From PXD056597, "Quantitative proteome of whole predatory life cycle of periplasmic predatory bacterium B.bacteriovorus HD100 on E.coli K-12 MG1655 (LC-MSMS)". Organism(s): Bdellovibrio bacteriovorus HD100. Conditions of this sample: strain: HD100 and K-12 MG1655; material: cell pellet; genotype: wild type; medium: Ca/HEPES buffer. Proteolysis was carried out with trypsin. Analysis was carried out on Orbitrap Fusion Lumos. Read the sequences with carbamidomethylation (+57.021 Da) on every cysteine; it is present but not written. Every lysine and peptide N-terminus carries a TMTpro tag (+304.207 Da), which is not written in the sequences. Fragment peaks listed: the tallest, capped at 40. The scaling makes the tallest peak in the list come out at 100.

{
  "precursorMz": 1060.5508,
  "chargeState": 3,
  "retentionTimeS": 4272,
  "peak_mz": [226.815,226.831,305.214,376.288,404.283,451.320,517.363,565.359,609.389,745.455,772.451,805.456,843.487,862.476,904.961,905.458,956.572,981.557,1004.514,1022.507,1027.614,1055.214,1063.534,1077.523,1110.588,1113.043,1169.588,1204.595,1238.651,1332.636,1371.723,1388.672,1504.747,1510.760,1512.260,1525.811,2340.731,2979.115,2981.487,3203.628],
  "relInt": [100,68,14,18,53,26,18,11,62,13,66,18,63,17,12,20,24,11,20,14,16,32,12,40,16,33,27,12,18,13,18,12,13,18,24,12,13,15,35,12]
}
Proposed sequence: VICQGFTGAQGTFHSEQALAYGTK
Conf.: 0.50
Alternative assignments: VICQGFTGAQGTFHSEQAIAYGTK (0.50)
Leucine and isoleucine cannot be told apart here.
Assignments, assuming the first: tag ion (305.214), a1 (376.288), b1 (404.283), y1 (451.320), b2 (517.363), y3 (609.389), y4 (772.451), b4 (805.456), y5 (843.487), b5 (862.476), b14++ (904.961), b14++ iso1 (905.458), y6 (956.572), y7 (1027.614), b7 (1110.588), b20++ (1204.595), b9 (1238.651), y10 (1371.723), y23++ (1388.672)